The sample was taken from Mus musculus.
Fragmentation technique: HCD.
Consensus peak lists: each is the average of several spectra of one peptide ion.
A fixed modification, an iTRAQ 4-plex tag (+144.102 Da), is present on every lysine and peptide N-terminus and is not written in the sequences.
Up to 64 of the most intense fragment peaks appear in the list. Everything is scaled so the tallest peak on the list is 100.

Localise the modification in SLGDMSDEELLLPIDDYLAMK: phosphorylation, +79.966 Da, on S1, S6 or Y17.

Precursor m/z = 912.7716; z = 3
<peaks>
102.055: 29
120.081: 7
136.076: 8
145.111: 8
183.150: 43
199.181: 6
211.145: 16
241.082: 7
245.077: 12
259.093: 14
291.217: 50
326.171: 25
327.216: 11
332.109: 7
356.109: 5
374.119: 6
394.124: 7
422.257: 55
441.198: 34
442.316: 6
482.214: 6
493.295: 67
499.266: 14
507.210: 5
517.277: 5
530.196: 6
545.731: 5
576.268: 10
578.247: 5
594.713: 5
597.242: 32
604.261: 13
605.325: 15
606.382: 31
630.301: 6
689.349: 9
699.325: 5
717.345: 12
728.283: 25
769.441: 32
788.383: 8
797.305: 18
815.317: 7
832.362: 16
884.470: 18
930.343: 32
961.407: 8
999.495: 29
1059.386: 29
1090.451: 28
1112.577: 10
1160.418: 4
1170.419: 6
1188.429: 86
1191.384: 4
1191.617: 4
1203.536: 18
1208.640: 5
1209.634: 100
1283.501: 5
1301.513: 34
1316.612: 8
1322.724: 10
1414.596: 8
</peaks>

S(+79.97)LGDMSDEELLLPIDDYLAMK, modified at S1. On the basis of b3 at 482.214, b4 at 597.242 and b5 at 728.283, the site that fits is S1, not S6. S1 accounts for b9 at 1188.429, y9 at 1209.634 and b10 at 1301.513, which Y17 cannot do.

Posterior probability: 99%
Labelled peaks: 1209.634 = y9 | 1188.429 = b9 | 493.295 = y3 | 422.257 = y2 | 291.217 = y1 | 183.150 = internal-LP-CO | 441.198 = internal-PIDD | 1301.513 = b10 | 769.441 = y5 | 597.242 = b4 | 930.343 = b7 | 606.382 = y4 | 102.055 = Imm-E | 1059.386 = b8 | 999.495 = y7 | 1090.451 = b9-H3PO4 | 728.283 = b5 | 326.171 = internal-PID | 797.305 = b6-H2O | 884.470 = y6 | 1203.536 = b10-H3PO4 | 832.362 = b7-H3PO4 | 211.145 = internal-LP | 605.325 = y9++ | 259.093 = internal-EE | 499.266 = b4-H3PO4 | 604.261 = internal-PIDDY | 245.077 = internal-DE | 717.345 = b6-H3PO4 | 327.216 = b2-H3PO4 | 1112.577 = y8 | 1322.724 = y10 | 1414.596 = b11 | 136.076 = Imm-Y | 145.111 = tag ion | 1316.612 = b11-H3PO4 | 961.407 = b8-H3PO4 | 241.082 = internal-EE-H2O | 815.317 = b6 | 332.109 = internal-SDE | 394.124 = internal-DDY | 1170.419 = b9-H2O | 630.301 = b5-H3PO4 | 374.119 = internal-DEE | 482.214 = b3 | 356.109 = internal-DEE-H2O | 507.210 = internal-IDDY | 1283.501 = b10-H2O | 1160.418 = a9 | 1191.617 = y9-H2O